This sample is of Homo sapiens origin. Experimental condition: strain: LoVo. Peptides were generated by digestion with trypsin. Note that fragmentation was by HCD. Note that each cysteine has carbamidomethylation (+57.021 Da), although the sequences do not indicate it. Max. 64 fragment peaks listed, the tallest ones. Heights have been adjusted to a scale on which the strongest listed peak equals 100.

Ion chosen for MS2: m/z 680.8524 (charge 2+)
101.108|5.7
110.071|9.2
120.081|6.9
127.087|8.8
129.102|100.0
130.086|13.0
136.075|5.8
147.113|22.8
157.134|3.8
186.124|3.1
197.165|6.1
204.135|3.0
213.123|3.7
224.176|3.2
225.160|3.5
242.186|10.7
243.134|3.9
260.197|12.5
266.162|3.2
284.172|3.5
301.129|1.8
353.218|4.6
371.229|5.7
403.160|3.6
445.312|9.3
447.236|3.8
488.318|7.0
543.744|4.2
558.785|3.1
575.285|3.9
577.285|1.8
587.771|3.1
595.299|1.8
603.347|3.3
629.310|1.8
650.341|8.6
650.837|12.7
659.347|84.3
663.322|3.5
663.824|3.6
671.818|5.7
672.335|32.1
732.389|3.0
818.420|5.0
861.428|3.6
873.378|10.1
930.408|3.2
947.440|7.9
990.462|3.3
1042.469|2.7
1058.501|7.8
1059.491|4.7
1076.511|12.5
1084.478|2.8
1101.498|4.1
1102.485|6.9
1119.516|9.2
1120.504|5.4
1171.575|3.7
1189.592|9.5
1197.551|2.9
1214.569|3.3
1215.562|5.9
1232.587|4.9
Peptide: KLEEEEDGK[+43.0058]LK (high, 99%)
Elemental formula: C57H97N15O23; Error: +1.5 ppm; Matched intensity: 51%; Source protein: DNA topoisomerase 1 (TOP1, P11387); Location: 164-174; Measured neutral mass: 1359.690 Da; Order taken from the database: none
Labelled peaks: 129.102 is y1-H2O, 672.335 is precursor-NH3++, 147.113 is y1, 130.086 is y1-NH3, 260.197 is y2, 242.186 is b2, 873.378 is b7, 1119.516 is y9, 488.318 is y4, 1102.485 is y9-NH3, 1215.562 is y10-NH3, 101.108 is a1, 371.229 is b3, 1232.587 is y10, 353.218 is b3-H2O, 1101.498 is b9, 861.428 is y7, 225.160 is b2-NH3, 603.347 is y5, 990.462 is y8, 1214.569 is b10, 224.176 is b2-H2O, 930.408 is b8, 732.389 is y6, 1197.551 is b10-NH3, 1084.478 is b9-NH3, 629.310 is b5